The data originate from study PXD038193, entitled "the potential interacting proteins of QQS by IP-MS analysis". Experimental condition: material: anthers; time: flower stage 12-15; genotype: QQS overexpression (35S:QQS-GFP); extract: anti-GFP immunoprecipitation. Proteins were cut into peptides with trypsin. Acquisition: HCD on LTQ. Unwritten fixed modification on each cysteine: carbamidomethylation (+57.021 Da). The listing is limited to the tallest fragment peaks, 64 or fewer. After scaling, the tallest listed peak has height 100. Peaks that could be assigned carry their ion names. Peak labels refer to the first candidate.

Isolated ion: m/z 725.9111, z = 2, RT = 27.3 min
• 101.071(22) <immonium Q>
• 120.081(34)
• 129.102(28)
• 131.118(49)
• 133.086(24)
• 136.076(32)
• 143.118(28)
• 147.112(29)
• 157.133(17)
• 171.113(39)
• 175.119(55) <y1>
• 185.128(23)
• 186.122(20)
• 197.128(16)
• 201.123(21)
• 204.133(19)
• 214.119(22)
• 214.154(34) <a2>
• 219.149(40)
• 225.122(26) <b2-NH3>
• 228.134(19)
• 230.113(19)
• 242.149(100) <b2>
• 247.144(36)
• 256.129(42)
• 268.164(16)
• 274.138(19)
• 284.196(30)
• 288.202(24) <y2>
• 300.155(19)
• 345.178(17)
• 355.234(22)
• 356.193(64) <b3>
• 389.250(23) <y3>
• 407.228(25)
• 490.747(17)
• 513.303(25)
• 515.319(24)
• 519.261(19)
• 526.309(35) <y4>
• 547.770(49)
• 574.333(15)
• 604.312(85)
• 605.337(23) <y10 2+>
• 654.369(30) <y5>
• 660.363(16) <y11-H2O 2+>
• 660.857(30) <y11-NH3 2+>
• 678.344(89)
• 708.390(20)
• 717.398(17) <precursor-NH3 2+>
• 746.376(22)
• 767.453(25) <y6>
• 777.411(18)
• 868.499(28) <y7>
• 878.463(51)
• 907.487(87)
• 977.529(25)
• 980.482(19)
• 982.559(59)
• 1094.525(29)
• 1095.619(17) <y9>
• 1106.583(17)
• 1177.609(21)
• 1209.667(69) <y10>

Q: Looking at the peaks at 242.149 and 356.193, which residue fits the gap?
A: The interval measures 114.044 and matches asparagine (N), residue mass 114.043.

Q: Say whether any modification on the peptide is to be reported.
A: Nope.

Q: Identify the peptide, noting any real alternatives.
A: IQNLNTLQHTLR
Probability correct: 99%
Other candidates: none close

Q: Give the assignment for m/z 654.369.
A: Ion y5 is the peak at m/z 654.369: the last 5 residues (QHTLR), charge 1+.

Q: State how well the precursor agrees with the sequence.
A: m/z (calc) = 725.9099; error = +1.7 ppm.

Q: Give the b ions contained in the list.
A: b2 and b3.

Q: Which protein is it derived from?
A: Sucrose synthase 1 (SUS1, P49040), residues 200 to 211; the same sequence is also encoded elsewhere (other genes: 4).